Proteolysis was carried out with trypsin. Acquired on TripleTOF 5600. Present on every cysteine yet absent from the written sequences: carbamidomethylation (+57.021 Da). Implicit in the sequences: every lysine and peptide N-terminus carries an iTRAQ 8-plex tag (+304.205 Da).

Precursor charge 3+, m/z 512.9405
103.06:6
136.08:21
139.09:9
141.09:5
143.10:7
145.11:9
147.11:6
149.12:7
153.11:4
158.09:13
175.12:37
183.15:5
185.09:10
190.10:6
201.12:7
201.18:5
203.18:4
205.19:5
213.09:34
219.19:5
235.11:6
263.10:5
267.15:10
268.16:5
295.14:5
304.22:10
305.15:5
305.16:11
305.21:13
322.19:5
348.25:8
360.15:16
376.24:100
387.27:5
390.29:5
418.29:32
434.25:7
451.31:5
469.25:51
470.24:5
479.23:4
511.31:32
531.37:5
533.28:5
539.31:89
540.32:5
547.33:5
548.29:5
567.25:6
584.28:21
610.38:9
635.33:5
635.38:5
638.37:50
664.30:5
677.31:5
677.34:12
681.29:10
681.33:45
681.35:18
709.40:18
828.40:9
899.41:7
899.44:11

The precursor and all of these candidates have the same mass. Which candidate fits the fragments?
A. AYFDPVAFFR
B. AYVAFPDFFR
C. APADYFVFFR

The answer is AYVAFPDFFR, option B. The b and y ion matches total 5 for A, 10 for B and 4 for C.

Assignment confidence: 99%
Labelled peaks: 175.12 (y1); 322.19 (y2); 469.25 (y3); 584.28 (y4); 681.33 (y5); 828.40 (y6); 899.44 (y7); 376.24 (b1); 539.31 (b2); 638.37 (b3); 709.40 (b4); 158.09 (y1-17); 305.16 (y2-17); 567.25 (y4-17); 664.30 (y5-17); 348.25 (a1); 511.31 (a2); 610.38 (a3); 185.09 (PD-28 internal); 213.09 (PD internal); 235.11 (DF-28 internal); 263.10 (DF internal); 267.15 (FF-28 internal); 295.14 (FF internal); 360.15 (FPD internal); 136.08 (imm. Y)